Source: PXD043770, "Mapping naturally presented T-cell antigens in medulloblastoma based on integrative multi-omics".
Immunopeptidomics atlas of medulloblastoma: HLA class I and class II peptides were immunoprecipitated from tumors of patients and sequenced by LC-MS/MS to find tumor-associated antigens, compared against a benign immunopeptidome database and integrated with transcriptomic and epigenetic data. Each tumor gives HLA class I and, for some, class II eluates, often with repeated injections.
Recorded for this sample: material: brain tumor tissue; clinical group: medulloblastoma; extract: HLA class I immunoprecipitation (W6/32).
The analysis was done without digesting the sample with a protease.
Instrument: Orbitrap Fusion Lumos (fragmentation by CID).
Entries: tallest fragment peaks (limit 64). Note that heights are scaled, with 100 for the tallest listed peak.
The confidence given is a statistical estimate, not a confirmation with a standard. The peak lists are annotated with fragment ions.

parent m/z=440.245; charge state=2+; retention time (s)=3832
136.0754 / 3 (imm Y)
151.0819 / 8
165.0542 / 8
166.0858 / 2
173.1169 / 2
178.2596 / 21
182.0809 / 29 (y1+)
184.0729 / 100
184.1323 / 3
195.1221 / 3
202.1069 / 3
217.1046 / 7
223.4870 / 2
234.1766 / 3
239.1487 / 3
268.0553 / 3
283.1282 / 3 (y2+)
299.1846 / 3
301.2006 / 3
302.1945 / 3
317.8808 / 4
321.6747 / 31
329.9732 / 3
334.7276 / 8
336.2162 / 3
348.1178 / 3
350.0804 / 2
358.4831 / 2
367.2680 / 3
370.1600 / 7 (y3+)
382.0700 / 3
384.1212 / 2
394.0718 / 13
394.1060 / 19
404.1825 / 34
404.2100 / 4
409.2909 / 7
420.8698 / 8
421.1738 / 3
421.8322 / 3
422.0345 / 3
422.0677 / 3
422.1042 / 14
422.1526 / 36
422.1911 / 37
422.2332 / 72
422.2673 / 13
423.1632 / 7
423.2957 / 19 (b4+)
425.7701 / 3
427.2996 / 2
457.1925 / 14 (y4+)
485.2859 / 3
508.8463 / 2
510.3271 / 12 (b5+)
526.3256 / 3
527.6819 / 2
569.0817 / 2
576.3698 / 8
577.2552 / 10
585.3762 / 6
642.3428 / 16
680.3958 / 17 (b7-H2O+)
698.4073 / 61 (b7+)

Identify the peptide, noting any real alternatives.
1. LPLVSSTY - 98%

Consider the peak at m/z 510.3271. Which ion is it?
The identity of the m/z 510.3271 peak is b5+: the first 5 residues (LPLVS), charge 1+.

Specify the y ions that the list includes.
y1, y2, y3 and y4.

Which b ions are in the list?
b4, b5 and b7.